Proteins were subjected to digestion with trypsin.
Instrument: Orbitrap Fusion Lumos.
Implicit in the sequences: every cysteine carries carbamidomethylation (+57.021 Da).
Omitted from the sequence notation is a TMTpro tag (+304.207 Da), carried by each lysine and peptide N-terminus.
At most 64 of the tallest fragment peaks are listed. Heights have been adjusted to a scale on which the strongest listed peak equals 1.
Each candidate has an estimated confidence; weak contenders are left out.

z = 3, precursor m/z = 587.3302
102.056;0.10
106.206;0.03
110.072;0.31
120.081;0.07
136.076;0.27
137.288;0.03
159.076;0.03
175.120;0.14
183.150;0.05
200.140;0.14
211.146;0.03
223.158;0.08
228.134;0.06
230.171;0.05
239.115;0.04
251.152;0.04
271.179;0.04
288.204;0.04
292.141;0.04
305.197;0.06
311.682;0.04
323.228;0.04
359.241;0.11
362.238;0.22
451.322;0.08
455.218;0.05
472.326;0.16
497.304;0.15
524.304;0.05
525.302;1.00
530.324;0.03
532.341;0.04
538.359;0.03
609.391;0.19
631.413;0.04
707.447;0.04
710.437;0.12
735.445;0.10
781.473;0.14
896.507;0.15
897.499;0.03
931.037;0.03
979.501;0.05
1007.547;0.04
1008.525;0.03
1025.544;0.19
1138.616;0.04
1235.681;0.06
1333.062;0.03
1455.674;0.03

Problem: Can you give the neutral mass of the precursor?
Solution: A neutral mass of 1758.969 Da follows from (m/z − 1.00728) × 3.

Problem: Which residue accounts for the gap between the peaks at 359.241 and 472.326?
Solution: The match is leucine or isoleucine (L/I): gap 113.085, residue mass 113.084.

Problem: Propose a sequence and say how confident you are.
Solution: GYPLEDATHIALR
P(correct): 0.99

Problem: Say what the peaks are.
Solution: imm E 102.056 | imm H 110.072 | imm Y 136.076 | y1 175.120 | internal PL-CO 183.150 | internal PL 211.146 | internal HI-CO 223.158 | internal TH 239.115 | internal HI 251.152 | y2-NH3 271.179 | y2 288.204 | y5 2+ 305.197 | y3 359.241 | b1 362.238 | internal PLED 455.218 | y4 472.326 | a2 497.304 | b2 525.302 | y5 609.391 | a4 707.447 | y6 710.437 | b4 735.445 | y7 781.473 | y8 896.507 | b6 979.501 | y9-NH3 1008.525 | y9 1025.544 | y10 1138.616 | y11 1235.681

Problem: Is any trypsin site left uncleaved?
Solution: No missed sites.

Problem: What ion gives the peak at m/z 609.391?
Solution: The ion at m/z 609.391 is y5, corresponding to the last 5 residues (HIALR), charge 1+.